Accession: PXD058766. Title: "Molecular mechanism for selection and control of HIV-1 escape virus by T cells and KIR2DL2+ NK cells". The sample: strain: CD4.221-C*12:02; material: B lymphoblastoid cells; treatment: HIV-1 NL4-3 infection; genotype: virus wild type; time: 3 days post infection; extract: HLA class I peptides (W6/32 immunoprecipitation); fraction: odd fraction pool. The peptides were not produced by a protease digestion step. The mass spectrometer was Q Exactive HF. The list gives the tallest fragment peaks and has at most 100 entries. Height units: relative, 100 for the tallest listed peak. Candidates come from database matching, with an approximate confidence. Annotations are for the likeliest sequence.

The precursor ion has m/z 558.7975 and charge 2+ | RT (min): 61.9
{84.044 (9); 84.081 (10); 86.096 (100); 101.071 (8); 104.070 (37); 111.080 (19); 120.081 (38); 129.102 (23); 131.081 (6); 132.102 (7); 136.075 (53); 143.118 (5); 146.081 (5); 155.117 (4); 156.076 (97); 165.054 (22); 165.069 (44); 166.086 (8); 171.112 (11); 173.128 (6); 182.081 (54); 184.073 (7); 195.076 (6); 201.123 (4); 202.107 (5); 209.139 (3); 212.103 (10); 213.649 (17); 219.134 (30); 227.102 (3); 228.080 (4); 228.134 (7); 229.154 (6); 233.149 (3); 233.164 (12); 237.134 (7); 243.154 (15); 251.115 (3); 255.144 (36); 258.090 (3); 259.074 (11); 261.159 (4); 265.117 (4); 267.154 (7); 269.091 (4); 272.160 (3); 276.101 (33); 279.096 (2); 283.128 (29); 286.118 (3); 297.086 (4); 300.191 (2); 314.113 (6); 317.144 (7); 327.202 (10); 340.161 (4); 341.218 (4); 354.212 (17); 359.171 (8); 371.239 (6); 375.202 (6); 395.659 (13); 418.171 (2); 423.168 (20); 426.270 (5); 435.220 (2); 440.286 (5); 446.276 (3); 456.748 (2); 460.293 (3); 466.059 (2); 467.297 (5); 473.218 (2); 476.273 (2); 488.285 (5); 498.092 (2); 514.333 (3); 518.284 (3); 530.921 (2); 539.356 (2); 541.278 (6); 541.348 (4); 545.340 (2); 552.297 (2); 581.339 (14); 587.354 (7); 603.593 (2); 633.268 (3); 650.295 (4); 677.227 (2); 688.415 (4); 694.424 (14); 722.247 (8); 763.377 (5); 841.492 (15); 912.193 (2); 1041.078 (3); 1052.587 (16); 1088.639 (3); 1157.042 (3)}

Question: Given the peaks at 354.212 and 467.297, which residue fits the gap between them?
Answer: The two peaks differ by 113.085; this matches leucine or isoleucine (L/I), residue mass 113.084.

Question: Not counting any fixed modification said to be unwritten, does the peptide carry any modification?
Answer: Yes, the following: oxidation on M1.

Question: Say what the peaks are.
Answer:
- 156.08: y(1) +H
- 255.14: y(2) +V
- 354.21: y(3) +V
- 467.30: y(4) +I
- 581.34: y(5) +N
- 694.42: y(6) +I
- 841.49: y(7) +F
- 276.10: b(2) +M(+15.99)Q
- 423.17: b(3) +F
- 650.30: b(5) +IN
- 763.38: b(6) +I
- 237.13: y(2)-H2O
- 212.10: b(2)-CH4SO
- 258.09: b(2)-H2O
- 259.07: b(2)-NH3
- 359.17: b(3)-CH4SO
- 633.27: b(5)-NH3
- 327.20: internal-NIV
- 341.22: internal-INI
- 375.20: internal-FIN
- 426.27: internal-NIVV
- 440.29: internal-INIV
- 488.29: internal-FINI
- 84.04: imm. Q-NH3
- 86.10: imm. L/I
- 101.07: imm. Q
- 120.08: imm. F

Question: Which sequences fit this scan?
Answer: M(+15.99)QFINIVVH
How sure: almost certain, 99%
Other contenders: none in contention

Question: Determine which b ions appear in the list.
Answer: b2, b3, b5 and b6.

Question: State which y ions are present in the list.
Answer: y1, y2, y3, y4, y5, y6 and y7.